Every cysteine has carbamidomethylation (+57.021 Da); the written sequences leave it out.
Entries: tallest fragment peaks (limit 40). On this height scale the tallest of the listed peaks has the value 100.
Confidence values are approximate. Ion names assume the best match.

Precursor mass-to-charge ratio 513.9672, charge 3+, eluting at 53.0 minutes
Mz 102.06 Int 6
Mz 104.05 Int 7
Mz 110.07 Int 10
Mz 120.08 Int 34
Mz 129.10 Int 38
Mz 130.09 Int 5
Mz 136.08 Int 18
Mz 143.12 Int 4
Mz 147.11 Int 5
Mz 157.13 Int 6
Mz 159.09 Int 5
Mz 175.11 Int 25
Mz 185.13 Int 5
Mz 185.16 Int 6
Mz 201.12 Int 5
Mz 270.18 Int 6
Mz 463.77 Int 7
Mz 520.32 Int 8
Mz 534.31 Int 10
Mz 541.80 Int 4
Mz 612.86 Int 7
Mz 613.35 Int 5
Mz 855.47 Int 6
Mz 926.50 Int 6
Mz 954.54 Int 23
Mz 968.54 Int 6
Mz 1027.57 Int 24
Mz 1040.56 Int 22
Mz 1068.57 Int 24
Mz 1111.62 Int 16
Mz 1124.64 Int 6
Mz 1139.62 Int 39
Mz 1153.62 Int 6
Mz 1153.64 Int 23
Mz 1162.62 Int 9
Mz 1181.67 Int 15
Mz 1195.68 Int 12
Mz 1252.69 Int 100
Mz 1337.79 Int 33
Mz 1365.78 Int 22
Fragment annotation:
  102.06 Imm-E
  175.11 y2
  270.18 y3-18
  534.31 b10^2
  855.47 b8
  954.54 b9
  1195.68 b12
  1252.69 b13
  1337.79 a14
  1365.78 b14
Possible peptides:
  DRKEVLGGVIAGGLVG [0.90]
Modifications: none
Theoretical neutral mass: 1538.8780 Da
Matched intensity: 39%
Bond coverage: 6 of 15
Protein's organism: Mus musculus

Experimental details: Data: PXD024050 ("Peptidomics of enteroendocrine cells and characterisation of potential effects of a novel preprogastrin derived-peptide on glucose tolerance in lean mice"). Sample: Mus musculus. The peptides went into the measurement without being digested by a protease. Note that the instrument was Q Exactive.